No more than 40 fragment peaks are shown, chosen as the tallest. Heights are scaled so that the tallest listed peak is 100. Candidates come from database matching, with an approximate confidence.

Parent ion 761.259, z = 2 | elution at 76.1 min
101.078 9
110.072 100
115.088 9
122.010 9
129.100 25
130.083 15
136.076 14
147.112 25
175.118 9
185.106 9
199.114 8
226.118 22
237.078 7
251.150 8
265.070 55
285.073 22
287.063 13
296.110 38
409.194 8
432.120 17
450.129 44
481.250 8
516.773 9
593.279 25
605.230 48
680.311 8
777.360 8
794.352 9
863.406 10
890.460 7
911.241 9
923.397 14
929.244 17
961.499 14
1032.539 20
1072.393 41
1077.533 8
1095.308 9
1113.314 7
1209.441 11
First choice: C[Methylthio]YHC[Methylthio]ENSPSLC[Methylthio]K (prob. 0.99)
Mods: methylthio (MMTS) blocking on C1, methylthio (MMTS) blocking on C4 and methylthio (MMTS) blocking on C11
Explained intensity: 62%
Cleavages seen: 9 of 11
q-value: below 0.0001
From protein: MAC-inhibitory protein (CD59, A0A3Q2U5B7)
Location: 27-38
Taxon: Gallus gallus
Measured neutral mass: 1520.503 Da
Stretches of unproven order: C1-Y2, P8-S9
Peaks accounted for: 110.072 [imm H], 122.010 [a1], 136.076 [imm Y], 147.112 [y1], 285.073 [a2], 287.063 [int(HC[Methylthio])], 296.110 [y2], 409.194 [y3], 432.120 [b3-H2O], 450.129 [b3], 593.279 [y5], 605.230 [y10 2+], 680.311 [y6], 794.352 [y7], 923.397 [y8], 929.244 [b7], 1072.393 [y9], 1095.308 [b9-H2O]

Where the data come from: The sample is from Gallus gallus. Protease used: trypsin. Note that the instrument was Q Exactive.